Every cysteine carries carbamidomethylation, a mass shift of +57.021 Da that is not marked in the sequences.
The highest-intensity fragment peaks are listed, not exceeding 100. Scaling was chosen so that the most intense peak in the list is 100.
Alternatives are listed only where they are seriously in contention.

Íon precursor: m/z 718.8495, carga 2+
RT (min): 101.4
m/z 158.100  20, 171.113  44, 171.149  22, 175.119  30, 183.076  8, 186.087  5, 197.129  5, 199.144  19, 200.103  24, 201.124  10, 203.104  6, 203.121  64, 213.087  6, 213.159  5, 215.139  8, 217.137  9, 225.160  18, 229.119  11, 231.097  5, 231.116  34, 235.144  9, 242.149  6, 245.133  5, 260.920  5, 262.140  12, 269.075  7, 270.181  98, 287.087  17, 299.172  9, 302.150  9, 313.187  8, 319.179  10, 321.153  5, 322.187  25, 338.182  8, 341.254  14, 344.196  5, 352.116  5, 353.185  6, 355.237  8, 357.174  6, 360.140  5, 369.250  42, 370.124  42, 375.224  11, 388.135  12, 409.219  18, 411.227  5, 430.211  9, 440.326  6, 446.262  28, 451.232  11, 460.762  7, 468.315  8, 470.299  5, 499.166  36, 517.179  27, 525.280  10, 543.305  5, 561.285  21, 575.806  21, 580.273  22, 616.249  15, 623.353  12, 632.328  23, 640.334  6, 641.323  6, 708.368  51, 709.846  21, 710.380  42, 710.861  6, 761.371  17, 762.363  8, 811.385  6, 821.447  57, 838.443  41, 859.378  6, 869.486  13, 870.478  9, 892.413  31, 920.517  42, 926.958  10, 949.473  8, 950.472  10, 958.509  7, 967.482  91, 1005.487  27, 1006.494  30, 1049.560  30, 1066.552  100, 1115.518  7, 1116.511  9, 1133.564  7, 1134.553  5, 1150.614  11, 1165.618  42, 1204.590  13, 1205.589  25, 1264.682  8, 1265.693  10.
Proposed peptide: (+27.99)-EETEVLKEEFR (high, 85%)
Elemental formula: C62H97N15O24
Calculated mass: 1435.6831 Da
Intensity explained: 30%
Backbone bonds with an ion: 10 of 10
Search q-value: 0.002
Precursor neutral mass: 1435.684 Da
Labelled peaks:
ion	m/z
y1	175.12
y2	322.19
y3	451.23
y4	580.27
y5	708.37
y6	821.45
y6++	411.23
y7	920.52
y7++	460.76
y8	1049.56
y8++	525.28
y9	1150.61
y9++	575.81
y10++	640.33
b2	287.09
b3	388.14
b4	517.18
b5	616.25
b9	1115.52
y9-NH3	1133.56
b2-H2O	269.08
b3-H2O	370.12
b4-H2O	499.17
a3	360.14
p-H2O++	709.85
int. VLK	341.25
int. EVLK	470.30

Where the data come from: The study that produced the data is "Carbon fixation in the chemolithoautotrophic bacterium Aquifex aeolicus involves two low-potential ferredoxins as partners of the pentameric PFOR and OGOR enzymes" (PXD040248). Organism: Aquifex aeolicus. Experimental condition: strain: VF5; material: cells; medium: SME mineral medium with thiosulfate under H2/CO2; time: late exponential phase; extract: total protein extract (5% SDS), S-Trap digestion. The proteins had been digested by trypsin. Instrument: Q Exactive, HCD.